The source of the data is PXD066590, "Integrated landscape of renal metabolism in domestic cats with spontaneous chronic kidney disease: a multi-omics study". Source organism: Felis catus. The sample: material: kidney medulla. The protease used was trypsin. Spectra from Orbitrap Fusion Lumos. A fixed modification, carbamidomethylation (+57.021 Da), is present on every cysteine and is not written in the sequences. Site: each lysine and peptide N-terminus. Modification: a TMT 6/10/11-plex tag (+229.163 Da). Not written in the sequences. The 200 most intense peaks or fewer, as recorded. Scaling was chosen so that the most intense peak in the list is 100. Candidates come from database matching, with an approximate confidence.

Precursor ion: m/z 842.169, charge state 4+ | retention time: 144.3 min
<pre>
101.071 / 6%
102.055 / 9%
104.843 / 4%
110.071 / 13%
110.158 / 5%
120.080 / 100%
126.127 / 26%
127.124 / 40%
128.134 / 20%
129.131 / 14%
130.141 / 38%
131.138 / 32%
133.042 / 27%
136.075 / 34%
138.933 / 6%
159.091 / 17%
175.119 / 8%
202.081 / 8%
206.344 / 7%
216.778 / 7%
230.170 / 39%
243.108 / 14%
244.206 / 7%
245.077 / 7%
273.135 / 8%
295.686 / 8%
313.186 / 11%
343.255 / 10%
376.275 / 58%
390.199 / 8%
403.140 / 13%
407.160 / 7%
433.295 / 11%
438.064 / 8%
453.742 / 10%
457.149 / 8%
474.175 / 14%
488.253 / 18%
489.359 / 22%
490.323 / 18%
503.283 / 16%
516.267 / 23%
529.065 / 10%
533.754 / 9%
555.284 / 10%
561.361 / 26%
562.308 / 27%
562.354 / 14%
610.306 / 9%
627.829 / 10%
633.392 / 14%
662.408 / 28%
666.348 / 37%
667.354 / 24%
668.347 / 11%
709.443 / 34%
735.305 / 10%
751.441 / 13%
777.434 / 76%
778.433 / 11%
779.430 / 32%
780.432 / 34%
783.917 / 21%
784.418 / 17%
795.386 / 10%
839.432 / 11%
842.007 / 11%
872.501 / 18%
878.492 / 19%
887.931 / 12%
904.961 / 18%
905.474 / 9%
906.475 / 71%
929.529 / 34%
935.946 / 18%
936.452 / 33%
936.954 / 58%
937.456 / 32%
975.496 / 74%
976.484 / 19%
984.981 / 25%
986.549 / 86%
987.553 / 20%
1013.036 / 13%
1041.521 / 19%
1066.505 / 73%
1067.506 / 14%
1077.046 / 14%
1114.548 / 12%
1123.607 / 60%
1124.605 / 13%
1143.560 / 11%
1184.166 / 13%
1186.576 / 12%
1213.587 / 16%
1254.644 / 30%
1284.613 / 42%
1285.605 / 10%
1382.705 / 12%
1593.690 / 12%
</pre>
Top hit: LFATDECFAICNQALQMHGGYGYLK
How sure: 99%
Mods: only the fixed ones; Formula: C145[13C]8H231N35[15N]2O42S3; Monoisotopic mass: 3364.6449 Da; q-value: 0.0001; Taxon: Felis catus; Order not shown by the fragments: N12-Q13, A14-L15, G22-Y23
Interpreted peaks:
- imm Q, 101.071
- imm E, 102.055
- imm H, 110.071
- imm F, 120.080
- reporter ion, 126.127
- reporter ion, 127.124
- reporter ion, 128.134
- reporter ion, 129.131
- reporter ion, 130.141
- reporter ion, 131.138
- imm C(cam), 133.042
- imm Y, 136.075
- intact tag, 230.170
- internal NQ, 243.108
- internal DE, 245.077
- internal QAL, 313.186
- b1, 343.255
- y1, 376.275
- internal CNQ, 403.140
- internal CNQA, 474.175
- y2, 489.359
- b2, 490.323
- b3, 561.361
- y8²⁺, 562.308
- y9²⁺, 627.829
- b4, 662.408
- y4, 709.443
- b5, 777.434
- b5 M+1, 778.433
- y12²⁺, 783.917
- y12²⁺ M+1, 784.418
- y13-NH3²⁺, 839.432
- y5, 872.501
- y14²⁺, 904.961
- b6, 906.475
- y6, 929.529
- y15²⁺, 984.981
- y7, 986.549
- y7 M+1, 987.553
- y16²⁺, 1041.521
- b7, 1066.505
- b7 M+1, 1067.506
- y17²⁺, 1077.046
- y8, 1123.607
- y8 M+1, 1124.605
- b8, 1213.587
- y9, 1254.644
- b9, 1284.613
- y10, 1382.705